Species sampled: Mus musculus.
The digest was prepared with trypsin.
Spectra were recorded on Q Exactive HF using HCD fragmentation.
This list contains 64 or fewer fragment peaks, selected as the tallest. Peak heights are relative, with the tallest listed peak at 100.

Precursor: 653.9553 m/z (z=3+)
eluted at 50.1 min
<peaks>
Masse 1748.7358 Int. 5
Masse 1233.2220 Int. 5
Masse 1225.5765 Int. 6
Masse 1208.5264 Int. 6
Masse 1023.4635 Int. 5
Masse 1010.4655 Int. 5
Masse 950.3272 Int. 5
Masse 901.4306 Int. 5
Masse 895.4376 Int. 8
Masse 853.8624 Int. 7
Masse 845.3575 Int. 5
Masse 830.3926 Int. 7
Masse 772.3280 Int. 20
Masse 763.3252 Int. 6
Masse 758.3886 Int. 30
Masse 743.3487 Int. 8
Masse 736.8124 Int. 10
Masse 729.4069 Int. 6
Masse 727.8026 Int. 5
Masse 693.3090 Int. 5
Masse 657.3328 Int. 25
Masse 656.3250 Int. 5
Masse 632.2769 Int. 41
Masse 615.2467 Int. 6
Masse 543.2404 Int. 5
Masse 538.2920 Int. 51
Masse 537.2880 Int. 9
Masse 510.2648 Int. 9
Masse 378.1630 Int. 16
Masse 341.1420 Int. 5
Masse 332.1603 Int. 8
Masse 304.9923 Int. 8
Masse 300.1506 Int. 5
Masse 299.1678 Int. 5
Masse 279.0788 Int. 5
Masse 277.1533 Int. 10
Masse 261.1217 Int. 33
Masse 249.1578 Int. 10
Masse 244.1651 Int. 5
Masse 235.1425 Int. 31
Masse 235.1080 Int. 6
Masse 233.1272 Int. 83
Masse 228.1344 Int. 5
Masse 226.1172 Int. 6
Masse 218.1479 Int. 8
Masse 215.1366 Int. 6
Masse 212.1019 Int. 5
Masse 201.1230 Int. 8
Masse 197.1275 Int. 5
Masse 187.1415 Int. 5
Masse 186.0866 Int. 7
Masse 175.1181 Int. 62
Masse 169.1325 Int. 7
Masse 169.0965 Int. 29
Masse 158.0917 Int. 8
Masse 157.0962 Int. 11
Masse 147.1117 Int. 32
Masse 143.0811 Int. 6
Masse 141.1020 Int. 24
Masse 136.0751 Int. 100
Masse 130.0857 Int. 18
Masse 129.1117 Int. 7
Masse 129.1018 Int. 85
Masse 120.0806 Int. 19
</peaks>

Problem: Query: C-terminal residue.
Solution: Arginine, written R.

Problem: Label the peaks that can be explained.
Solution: 136.0751 Imm-Y, 129.1018 a2, 233.1272 int PY-CO, 175.1181 y1, 261.1217 int PY, 657.3328 y5, 772.3280 y13^2+, 120.0806 Imm-F, 157.0962 b2, 736.8124 y12^2+, 510.2648 y4, 332.1603 int PYA, 895.4376 y7, 158.0917 y1-NH3, 853.8624 y14^2+, 129.1117 Imm-R, 169.1325 int VP-CO, 1208.5264 y10-NH3, 235.1080 int YA, 763.3252 y13-H2O^2+, 197.1275 int VP, 727.8026 y12-H2O^2+

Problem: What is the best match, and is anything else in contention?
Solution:
1. GVPYASC(+57.02)TDNHTFSTFR	secure, 98%